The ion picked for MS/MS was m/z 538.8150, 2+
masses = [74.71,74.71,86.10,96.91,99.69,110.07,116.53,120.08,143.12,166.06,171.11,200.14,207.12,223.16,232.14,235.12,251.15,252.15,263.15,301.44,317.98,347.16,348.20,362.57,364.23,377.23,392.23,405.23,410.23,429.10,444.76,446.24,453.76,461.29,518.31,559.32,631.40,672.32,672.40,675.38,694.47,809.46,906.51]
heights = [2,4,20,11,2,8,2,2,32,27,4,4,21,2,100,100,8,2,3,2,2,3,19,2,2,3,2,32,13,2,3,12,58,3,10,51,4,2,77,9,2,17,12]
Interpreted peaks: 232.14 [y2 +GR]; 347.16 [y3 +D]; 446.24 [y4 +V]; 559.32 [y5 +I]; 672.40 [y6 +L]; 809.46 [y7 +H]; 906.51 [y8 +P]; 453.76 [y8(2+)]; 171.11 [b2 +GL]; 518.31 [b5 +PHL]; 631.40 [b6 +I]; 444.76 [y8-H2O(2+)]; 143.12 [a2]; 207.12 [internal PH-CO]; 223.16 [internal HL-CO]; 235.12 [internal PH]; 251.15 [internal HL]; 348.20 [internal LPH]; 364.23 [internal HLI]; 461.29 [internal LPHL]; 675.38 [internal PHLIVD]; 86.10 [immonium L/I]; 110.07 [immonium H]
Top hit: GLPHLIVDGR (0.99)
Monoisotopic mass: 1075.6138 Da | Error: +1.5 ppm | Matched intensity: 82% | Bond coverage: 7 of 9 | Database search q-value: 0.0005 | Specificity: one end was not made by the enzyme

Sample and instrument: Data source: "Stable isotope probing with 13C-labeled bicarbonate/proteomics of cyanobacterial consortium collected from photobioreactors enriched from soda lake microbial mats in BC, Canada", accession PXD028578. The biological source of the sample is Phormidium sp. OSCR. Recorded for this sample: material: cell pellet; treatment: 13C-bicarbonate (2% 13C); setting: stirred photobioreactor, 16:8 h light:dark. The digesting enzyme was trypsin. MS instrument: Q Exactive | fragmentation: HCD.